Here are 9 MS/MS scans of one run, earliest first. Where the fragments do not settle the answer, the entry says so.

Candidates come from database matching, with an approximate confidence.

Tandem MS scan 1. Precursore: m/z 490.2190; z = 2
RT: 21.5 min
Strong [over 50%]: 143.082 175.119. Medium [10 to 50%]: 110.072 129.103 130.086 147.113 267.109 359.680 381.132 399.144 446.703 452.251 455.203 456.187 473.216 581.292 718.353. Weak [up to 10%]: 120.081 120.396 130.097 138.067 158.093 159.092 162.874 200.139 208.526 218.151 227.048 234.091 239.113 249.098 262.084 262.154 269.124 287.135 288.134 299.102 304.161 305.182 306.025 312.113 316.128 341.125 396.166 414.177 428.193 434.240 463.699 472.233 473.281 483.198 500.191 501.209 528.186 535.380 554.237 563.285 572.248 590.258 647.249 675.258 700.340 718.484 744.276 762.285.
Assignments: [(110.07, "Imm-H"), (120.08, "Imm-F"), (129.10, "y1-H2O"), (130.09, "y1-NH3"), (147.11, "y1"), (200.14, "y2-H2O"), (218.15, "y2"), (234.09, "a2"), (262.08, "b2"), (305.18, "y3"), (359.68, "y6++"), (381.13, "b3-H2O"), (396.17, "int HEF-H2O"), (399.14, "b3"), (414.18, "int HEF"), (434.24, "y4-H2O"), (452.25, "y4"), (500.19, "a4"), (501.21, "int HEFS"), (528.19, "b4"), (563.29, "y5-H2O"), (581.29, "y5"), (675.26, "b5"), (700.34, "y6-H2O"), (718.35, "y6"), (744.28, "b6-H2O"), (762.29, "b6")]
Leading candidate: [Carbamyl]-SMHEFSAK
Certainty: fair, 70%
Not ruled out: other [speculative, 30%]

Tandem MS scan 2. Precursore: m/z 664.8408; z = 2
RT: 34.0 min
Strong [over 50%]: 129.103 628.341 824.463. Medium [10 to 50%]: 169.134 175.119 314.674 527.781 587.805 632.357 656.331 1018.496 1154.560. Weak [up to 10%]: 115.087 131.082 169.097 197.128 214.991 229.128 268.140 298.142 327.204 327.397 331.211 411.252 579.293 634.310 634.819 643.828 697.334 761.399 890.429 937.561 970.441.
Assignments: [(175.12, "y1"), (229.13, "y2-NH3"), (411.25, "a3"), (579.29, "y9-NH3++"), (587.81, "y9++"), (632.36, "y5"), (656.33, "prec-NH3++"), (697.33, "b5"), (761.40, "y6"), (890.43, "y7"), (970.44, "b7"), (1018.50, "y8"), (1154.56, "b9")]
Leading candidate: [Delta:H(2)C(2)]-QRQEELC[Carbamidomethyl]LAR
Certainty: good, 85%
Not ruled out: other [speculative, 15%]

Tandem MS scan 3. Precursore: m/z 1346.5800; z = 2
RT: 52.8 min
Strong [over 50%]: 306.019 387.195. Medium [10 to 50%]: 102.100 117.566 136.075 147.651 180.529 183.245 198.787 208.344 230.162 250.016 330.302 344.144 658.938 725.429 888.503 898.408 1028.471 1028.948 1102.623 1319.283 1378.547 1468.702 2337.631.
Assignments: [(136.08, "Imm-Y"), (344.14, "b3"), (387.20, "y3"), (725.43, "y6"), (888.50, "y7"), (898.41, "y16++"), (1028.47, "y18++"), (1468.70, "y13")]
Leading candidate: VEDYEPYPDDGMGYGDYPKLPDR at M+1
Certainty: good, 90%
Not ruled out: none

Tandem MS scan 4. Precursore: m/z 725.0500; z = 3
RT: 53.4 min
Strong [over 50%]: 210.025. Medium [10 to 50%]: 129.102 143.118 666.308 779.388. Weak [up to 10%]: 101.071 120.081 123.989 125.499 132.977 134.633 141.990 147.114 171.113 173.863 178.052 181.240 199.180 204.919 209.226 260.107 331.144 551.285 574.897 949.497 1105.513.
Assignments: [(101.07, "Imm-Q"), (120.08, "Imm-F"), (129.10, "y1-H2O"), (143.12, "a2"), (147.11, "y1"), (171.11, "b2"), (331.14, "b3"), (551.29, "y4"), (666.31, "y5"), (779.39, "y6"), (949.50, "y8")]
Leading candidate: AVC[Carbamidomethyl]VLKGDGPVQGIIN[Deamidated]FEQK
Certainty: good, 85%
Not ruled out: other [speculative, 15%]

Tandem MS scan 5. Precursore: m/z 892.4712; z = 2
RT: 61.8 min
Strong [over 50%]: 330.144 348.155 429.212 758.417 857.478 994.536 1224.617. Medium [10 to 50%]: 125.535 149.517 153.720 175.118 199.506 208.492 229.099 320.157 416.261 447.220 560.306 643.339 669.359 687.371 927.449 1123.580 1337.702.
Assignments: [(175.12, "y1"), (229.10, "b2-H2O"), (320.16, "a3"), (330.14, "b3-H2O"), (348.16, "b3"), (416.26, "y4"), (429.21, "b4-H2O"), (447.22, "b4"), (560.31, "b5"), (643.34, "b6-H2O"), (669.36, "y13++"), (687.37, "y7"), (758.42, "y8"), (857.48, "y9"), (927.45, "b8"), (994.54, "y10"), (1123.58, "y11"), (1224.62, "y12"), (1337.70, "y13")]
Leading candidate: [Acetyl]-FGTVLTEHVAAAELGAR
Certainty: good, 85%
Not ruled out: other [speculative, 15%]

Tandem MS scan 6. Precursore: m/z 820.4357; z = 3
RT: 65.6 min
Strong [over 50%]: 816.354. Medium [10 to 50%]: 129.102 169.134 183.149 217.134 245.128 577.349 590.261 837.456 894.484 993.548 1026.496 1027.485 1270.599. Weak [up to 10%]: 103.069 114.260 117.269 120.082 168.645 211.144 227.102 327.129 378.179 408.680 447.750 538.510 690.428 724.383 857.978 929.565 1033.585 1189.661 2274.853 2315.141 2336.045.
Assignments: [(120.08, "Imm-F"), (129.10, "y1-H2O"), (183.15, "int PI-CO"), (211.14, "int PI"), (217.13, "int PF-CO"), (227.10, "int PE"), (245.13, "int PF"), (378.18, "y3"), (408.68, "y7++"), (447.75, "b9++"), (577.35, "b6"), (590.26, "y5"), (690.43, "b7"), (816.35, "y7"), (837.46, "b8"), (894.48, "b9"), (993.55, "b10"), (1026.50, "y9"), (1189.66, "b12"), (1270.60, "y11")]
Leading candidate: AVVHGILM[Oxidation]GVPVPFPIPEPDGC[Propionamide]K
Certainty: tentative, 40%
Not ruled out: other [tentative, 60%]

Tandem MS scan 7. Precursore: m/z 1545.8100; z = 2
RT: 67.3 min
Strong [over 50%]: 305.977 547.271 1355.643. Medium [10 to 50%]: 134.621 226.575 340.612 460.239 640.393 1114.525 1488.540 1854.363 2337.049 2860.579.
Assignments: [(460.24, "y4"), (547.27, "y5"), (640.39, "b7"), (1355.64, "y12")]
Leading candidate: VTVLGVATAPQQVLSN[Deamidated]GVPVSNFTYSPDTK
Certainty: speculative, 30%
Not ruled out: VTVLGVATAPQQVLSNGVPVSNFTYSPDTK at M+1 [speculative, 25%]; other [tentative, 45%]
A deamidated peptide is hard to tell from a heavier isotope of the unmodified one.

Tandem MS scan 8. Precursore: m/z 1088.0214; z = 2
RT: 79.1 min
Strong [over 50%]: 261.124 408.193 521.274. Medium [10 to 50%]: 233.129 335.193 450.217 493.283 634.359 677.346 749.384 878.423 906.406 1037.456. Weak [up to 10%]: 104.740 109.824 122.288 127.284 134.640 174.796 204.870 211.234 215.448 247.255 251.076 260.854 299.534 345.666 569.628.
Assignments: [(233.13, "a2"), (261.12, "b2"), (335.19, "y3"), (408.19, "b3"), (450.22, "y4"), (493.28, "a4"), (521.27, "b4"), (634.36, "b5"), (677.35, "y6"), (749.38, "b6"), (878.42, "b7"), (906.41, "y9"), (1037.46, "y10")]
Leading candidate: [Delta:H(2)C(2)]-AYFILDEFLMGGDVQDTSK
Certainty: good, 90%
Not ruled out: none

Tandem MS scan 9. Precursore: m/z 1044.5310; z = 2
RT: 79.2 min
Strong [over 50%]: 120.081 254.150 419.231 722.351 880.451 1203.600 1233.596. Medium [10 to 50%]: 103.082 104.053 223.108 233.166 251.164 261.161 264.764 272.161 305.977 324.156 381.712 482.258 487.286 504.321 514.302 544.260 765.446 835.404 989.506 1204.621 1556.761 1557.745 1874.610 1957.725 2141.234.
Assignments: [(104.05, "Imm-M"), (120.08, "Imm-F"), (223.11, "y2"), (233.17, "int LF-CO"), (254.15, "b3-H2O"), (261.16, "int LF"), (272.16, "b3"), (324.16, "int PPE"), (419.23, "b4"), (514.30, "b5-H2O"), (835.40, "y8"), (1233.60, "y12"), (1556.76, "y15")]
Leading candidate: GTLFLPPEPGPFPGIVDMFG
Certainty: good, 90%
Not ruled out: none

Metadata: Organism of origin: Homo sapiens. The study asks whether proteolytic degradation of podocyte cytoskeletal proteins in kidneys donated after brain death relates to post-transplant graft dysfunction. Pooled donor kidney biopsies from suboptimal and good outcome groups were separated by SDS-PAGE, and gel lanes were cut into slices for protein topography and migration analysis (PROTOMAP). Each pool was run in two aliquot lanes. Sample details: run type: fraction series; material: kidney cortex biopsy, pooled; fraction: gel slice 21. The digest was prepared with trypsin. Measured on Q Exactive HF.